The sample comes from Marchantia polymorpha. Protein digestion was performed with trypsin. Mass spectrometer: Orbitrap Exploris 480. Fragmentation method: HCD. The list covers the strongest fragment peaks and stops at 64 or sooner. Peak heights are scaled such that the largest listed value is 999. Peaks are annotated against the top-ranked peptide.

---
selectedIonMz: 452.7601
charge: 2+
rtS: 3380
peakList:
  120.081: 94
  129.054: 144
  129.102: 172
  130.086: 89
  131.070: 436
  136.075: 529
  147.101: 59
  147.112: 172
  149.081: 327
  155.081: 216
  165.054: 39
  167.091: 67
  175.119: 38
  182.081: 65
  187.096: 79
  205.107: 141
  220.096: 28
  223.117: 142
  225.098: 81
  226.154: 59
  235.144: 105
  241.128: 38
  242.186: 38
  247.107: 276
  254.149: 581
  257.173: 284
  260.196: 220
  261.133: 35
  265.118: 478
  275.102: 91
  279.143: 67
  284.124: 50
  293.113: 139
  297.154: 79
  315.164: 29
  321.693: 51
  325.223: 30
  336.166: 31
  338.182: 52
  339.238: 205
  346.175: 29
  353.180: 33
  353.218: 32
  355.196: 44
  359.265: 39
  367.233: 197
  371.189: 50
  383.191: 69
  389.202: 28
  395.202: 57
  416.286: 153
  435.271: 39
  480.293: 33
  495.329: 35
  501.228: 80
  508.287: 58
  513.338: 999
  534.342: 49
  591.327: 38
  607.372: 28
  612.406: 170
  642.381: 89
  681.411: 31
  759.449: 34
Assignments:
513.338 y5
254.149 int VPG
136.075 Y immonium
265.118 a2
257.173 y5^2
260.196 y2
155.081 int PG
367.233 int PGVI
129.102 y1-H2O
147.112 y1
612.406 y6
416.286 y4
293.113 b2
275.102 b2-H2O
130.086 y1-NH3
359.265 y3
242.186 y2-H2O
353.218 int VPGV
Best match: EYVPGVIK
Posterior probability: 0.99
Formula: C43H69N9O12
Precursor error: -1.0 ppm
Backbone bonds with an ion: 6 of 7
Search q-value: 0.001
Protein match: Elongation factor G, chloroplastic (AXG93_4577s1040, A0A176W5Y1)
Protein positions: 629-636
Taxon: Marchantia polymorpha
Measured neutral mass: 903.506 Da
Order taken from the database: E1-Y2